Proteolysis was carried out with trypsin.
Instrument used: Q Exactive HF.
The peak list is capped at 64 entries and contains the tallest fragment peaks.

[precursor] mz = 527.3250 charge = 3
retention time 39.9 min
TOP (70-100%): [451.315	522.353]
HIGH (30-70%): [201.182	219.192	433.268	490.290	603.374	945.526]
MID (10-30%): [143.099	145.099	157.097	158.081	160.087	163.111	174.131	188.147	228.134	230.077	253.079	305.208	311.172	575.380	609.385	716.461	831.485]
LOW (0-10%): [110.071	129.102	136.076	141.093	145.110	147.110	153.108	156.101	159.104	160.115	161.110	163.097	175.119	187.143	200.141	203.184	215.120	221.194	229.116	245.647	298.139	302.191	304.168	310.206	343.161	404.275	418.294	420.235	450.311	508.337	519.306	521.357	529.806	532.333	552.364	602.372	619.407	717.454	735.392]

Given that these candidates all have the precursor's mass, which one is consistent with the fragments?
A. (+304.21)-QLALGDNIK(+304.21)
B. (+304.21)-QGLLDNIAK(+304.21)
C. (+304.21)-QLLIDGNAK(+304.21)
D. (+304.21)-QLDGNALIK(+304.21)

Answer: B, (+304.21)-QGLLDNIAK(+304.21). Matched b and y ions by option: 2 for A, 8 for B, 3 for C and 2 for D.

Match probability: 0.99
Fragment annotation:
mz,ion
522.353,y2
451.315,y1
603.374,b3
945.526,b6
490.290,b2
433.268,b1
831.485,b5
716.461,b4
575.380,a3
228.134,NI internal
230.077,DN internal
343.161,LDN internal
229.116,LD internal